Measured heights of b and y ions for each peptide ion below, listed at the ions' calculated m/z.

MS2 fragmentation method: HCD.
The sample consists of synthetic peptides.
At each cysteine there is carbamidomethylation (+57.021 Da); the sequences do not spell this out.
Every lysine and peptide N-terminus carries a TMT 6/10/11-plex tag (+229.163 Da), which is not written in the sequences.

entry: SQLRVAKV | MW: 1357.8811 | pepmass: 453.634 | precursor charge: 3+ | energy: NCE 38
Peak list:
118.086[12] y(1)
317.202[18] b(1)
357.727[56] b(4)++
407.261[6] b(5)++
445.261[100] b(2)
457.821[3] y(6)++
475.344[53] y(2)
521.850[9] y(7)++
546.381[97] y(3)
558.345[29] b(3)
645.450[53] y(4)
884.552[6] b(6)

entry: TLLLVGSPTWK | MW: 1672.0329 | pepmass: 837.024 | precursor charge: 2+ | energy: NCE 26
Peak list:
331.218[18] b(1)
376.276[23] y(1)
444.302[27] b(2)
557.386[52] b(3)
562.355[9] y(2)
663.403[2] y(3)
670.470[64] b(4)
760.456[50] y(4)
769.539[86] b(5)
826.560[22] b(6)
847.488[24] y(5)
904.509[100] y(6)
913.592[37] b(7)
1003.577[49] y(7)
1111.692[5] b(9)
1116.661[31] y(8)
1229.745[17] y(9)
1297.772[5] b(10)
1342.830[9] y(10)

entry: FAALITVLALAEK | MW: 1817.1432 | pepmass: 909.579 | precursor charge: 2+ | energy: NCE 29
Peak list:
376.276[61] y(1)
377.239[45] b(1)
448.276[18] b(2)
505.318[24] y(2)
519.313[50] b(3)
576.355[75] y(3)
632.397[100] b(4)
689.440[56] y(4)
745.481[90] b(5)
760.477[85] y(5)
846.529[61] b(6)
873.561[100] y(6)
945.597[56] b(7)
972.629[23] y(7)
1058.681[55] b(8)
1073.677[99] y(8)
1129.718[56] b(9)
1186.761[62] y(9)
1242.802[21] b(10)
1299.845[21] y(10)
1442.882[22] b(12)

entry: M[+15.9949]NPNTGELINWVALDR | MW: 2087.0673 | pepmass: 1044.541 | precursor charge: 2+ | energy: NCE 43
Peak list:
175.119[100] y(1)
290.146[9] y(2)
377.206[16] b(1)
403.230[8] y(3)
474.267[20] y(4)
491.249[8] b(2)
573.336[10] y(5)
702.344[2] b(4)
759.415[8] y(6)
803.392[2] b(5)
856.442[6] y(15)++
860.413[2] b(6)
873.458[10] y(7)
986.542[6] y(8)
989.456[6] b(7)
1099.626[9] y(9)
1102.540[3] b(8)
1228.668[2] y(10)
1285.690[11] y(11)
1386.738[4] y(12)
1500.781[2] y(13)
1597.833[7] y(14)
1711.876[1] y(15)

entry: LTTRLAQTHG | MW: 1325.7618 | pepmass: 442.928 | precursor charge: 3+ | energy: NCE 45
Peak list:
213.098[95] y(2)
314.146[13] y(3)
343.254[61] b(1)
351.229[100] b(4)++
407.771[30] b(5)++
443.290[43] b(6)++
444.302[50] b(2)
507.319[36] b(7)++
513.242[6] y(5)
545.350[22] b(3)
557.843[4] b(8)++
701.451[7] b(4)

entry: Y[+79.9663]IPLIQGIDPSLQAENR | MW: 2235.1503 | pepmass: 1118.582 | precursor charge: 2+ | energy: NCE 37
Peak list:
175.119[6] y(1)
289.162[11] y(2)
418.204[2] y(3)
473.200[62] b(1)
489.242[4] y(4)
586.284[38] b(2)
617.300[3] y(5)
683.337[4] b(3)
730.384[2] y(6)
796.421[17] b(4)
817.416[1] y(7)
909.505[9] b(5)
914.469[100] y(8)
1029.496[3] y(9)
1037.563[4] b(6)
1094.585[1] b(7)
1199.601[6] y(11)
1207.669[1] b(8)
1322.696[7] b(9)
1327.660[4] y(12)
1440.744[4] y(13)
1553.828[1] y(14)
1650.881[11] y(15)
1763.965[1] y(16)